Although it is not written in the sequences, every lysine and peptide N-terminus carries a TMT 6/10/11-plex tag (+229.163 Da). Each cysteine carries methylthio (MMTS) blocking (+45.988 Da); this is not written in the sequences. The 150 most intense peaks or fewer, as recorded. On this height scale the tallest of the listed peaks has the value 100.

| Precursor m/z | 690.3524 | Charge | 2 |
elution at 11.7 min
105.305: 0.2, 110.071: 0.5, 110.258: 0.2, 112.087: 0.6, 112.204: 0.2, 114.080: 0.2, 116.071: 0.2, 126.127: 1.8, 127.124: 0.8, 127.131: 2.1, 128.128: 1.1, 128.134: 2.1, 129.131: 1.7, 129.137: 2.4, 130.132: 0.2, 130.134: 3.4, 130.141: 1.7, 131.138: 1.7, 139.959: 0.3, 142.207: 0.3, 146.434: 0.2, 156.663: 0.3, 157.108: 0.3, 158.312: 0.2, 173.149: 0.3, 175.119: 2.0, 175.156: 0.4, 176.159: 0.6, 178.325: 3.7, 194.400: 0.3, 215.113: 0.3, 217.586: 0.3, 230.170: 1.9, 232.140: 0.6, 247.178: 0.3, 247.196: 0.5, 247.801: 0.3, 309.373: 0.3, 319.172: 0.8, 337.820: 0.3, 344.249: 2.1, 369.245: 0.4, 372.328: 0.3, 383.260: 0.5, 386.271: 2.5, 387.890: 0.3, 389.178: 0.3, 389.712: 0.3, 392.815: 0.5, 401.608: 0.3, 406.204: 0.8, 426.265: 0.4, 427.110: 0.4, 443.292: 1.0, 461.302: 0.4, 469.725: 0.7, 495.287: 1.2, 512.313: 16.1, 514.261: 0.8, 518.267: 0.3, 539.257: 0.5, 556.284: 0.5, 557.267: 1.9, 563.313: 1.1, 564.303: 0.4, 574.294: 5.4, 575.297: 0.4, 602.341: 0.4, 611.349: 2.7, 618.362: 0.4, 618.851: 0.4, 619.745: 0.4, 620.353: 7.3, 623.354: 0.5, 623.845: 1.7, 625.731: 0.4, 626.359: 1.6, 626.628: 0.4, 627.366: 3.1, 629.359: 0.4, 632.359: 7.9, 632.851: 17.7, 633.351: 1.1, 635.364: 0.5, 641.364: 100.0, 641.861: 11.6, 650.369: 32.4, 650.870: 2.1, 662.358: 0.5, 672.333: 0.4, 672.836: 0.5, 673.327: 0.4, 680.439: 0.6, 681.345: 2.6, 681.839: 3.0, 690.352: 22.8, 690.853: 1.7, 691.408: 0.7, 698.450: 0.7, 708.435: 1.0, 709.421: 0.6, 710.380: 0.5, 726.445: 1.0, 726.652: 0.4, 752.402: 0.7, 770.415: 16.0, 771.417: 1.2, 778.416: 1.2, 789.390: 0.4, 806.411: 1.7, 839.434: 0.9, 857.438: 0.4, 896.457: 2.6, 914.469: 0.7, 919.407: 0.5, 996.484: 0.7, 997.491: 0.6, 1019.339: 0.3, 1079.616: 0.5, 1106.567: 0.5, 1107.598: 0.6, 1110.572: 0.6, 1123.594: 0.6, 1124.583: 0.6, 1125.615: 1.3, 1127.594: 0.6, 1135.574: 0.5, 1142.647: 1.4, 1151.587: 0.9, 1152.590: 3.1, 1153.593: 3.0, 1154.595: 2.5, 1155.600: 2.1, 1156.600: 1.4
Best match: RGS[Phospho]PVPASSGR (0.90)
Source protein: Ribosomal protein S6 kinase alpha-4 (Rps6ka4, Q9Z2B9) | Position in protein: 743-753 | Species: Mus musculus | Measured neutral mass: 1378.690 Da
Fragment ions: 112.087 (imm R-NH3), 126.127 (tag reporter), 127.124 (tag reporter), 127.131 (tag reporter), 128.128 (tag reporter), 128.134 (tag reporter), 129.131 (tag reporter), 129.137 (tag reporter), 130.132 (tag reporter), 130.134 (tag reporter), 130.141 (tag reporter), 131.138 (tag reporter), 157.108 (y(1)-H2O), 175.119 (y(1)), 215.113 (y(2)-NH3), 230.170 (tag ion), 232.140 (y(2)), 319.172 (y(3)), 386.271 (b(1)), 389.178 (y(4)-NH3), 406.204 (y(4)), 426.265 (b(2)-NH3), 443.292 (b(2)), 512.313 (b(3)-H3PO4), 556.284 (y(6)-H2O), 557.267 (y(6)-NH3), 574.294 (y(6)), 575.297 (y(6) isotope), 641.364 (prec-H3PO4++), 641.861 (prec-H3PO4++ isotope), 681.345 (prec-H2O++), 681.839 (prec-NH3++), 690.352 (prec++), 690.853 (prec++ isotope), 708.435 (b(5)-H3PO4), 752.402 (y(8)-H2O), 770.415 (y(8)), 771.417 (y(8) isotope), 778.416 (a(5)), 789.390 (b(5)-NH3), 806.411 (b(5)), 839.434 (y(9)-H3PO4), 896.457 (y(10)-H3PO4), 919.407 (y(9)-H2O)

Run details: The sample was taken from Mus musculus. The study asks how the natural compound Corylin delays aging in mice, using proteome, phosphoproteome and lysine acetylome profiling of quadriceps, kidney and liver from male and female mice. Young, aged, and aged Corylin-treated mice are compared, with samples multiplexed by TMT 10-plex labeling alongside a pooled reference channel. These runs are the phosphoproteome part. Tissue proteins extracted, trypsin digested, TMT 10-plex labeled and pooled; acetyl-lysine immunoaffinity enrichment, then TiO2 phosphopeptide enrichment of flow-through; 2D nanoLC-MS/MS on Dionex UltiMate 3000 with Orbitrap Fusion Lumos, MS2 quantification. The sample: strain: C57BL/6J; material: quadriceps muscle; extract: TiO2 phosphopeptide enrichment (acetyl-lysine flow-through); sex: female; mixed groups: young, aged, aged + Corylin, pooled reference. The digest was prepared with trypsin. The instrument used was Orbitrap Fusion Lumos.